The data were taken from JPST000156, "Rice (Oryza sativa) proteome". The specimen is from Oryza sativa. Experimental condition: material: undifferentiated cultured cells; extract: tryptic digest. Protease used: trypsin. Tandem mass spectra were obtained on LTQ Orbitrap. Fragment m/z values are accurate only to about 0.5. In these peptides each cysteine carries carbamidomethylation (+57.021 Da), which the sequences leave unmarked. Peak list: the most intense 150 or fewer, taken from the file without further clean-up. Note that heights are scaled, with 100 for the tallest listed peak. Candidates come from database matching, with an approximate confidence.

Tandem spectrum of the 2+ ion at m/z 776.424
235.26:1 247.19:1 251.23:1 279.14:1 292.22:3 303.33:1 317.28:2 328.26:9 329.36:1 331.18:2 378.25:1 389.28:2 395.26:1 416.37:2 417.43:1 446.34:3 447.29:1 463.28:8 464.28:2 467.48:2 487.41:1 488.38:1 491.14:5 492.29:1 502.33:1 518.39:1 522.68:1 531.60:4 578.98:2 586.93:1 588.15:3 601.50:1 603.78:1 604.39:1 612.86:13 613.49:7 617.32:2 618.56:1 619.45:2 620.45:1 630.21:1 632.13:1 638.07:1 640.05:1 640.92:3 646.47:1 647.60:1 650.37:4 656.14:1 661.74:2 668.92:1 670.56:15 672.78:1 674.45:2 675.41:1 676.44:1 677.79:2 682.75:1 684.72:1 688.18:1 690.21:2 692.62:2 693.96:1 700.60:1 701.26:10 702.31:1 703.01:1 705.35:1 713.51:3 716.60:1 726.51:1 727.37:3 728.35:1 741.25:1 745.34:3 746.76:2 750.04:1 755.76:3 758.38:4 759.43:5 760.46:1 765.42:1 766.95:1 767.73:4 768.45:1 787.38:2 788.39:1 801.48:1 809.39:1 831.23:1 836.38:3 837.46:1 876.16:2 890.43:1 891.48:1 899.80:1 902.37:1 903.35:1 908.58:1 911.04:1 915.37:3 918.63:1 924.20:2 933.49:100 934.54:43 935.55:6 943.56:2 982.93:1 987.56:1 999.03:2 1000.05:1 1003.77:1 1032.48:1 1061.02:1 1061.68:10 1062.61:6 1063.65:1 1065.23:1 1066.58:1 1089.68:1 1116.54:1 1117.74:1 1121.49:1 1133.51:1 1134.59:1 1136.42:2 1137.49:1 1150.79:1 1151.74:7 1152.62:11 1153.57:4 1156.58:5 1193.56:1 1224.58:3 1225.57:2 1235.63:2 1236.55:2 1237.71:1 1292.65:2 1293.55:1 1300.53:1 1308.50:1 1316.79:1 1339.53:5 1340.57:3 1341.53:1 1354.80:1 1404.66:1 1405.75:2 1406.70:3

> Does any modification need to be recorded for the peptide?
No, none to report.

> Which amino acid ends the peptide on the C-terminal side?
The residue is lysine (K).

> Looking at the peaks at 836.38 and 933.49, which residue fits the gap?
Measured gap 97.11 versus residue mass 97.05: a match to proline (P).

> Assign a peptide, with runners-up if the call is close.
VIDYKPGEYAVGIK, 0.99

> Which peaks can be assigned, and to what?
y4 (416.37); y6 (650.37); y8 (836.38); y9 (933.49); y10 (1061.68); y11 (1224.58); y11^2 (612.86); y12 (1339.53); y12^2 (670.56); b3 (328.26); b4 (491.14); b10 (1136.42); b12 (1292.65); y9-H2O (915.37); a4 (463.28); a7 (745.34); b4 M+1 (492.29); y8 M+1 (837.46); y9 M+1 (934.54); y10 M+1 (1062.61); b10 M+1 (1137.49); y11 M+1 (1225.57); b12 M+1 (1293.55); y12 M+1 (1340.57)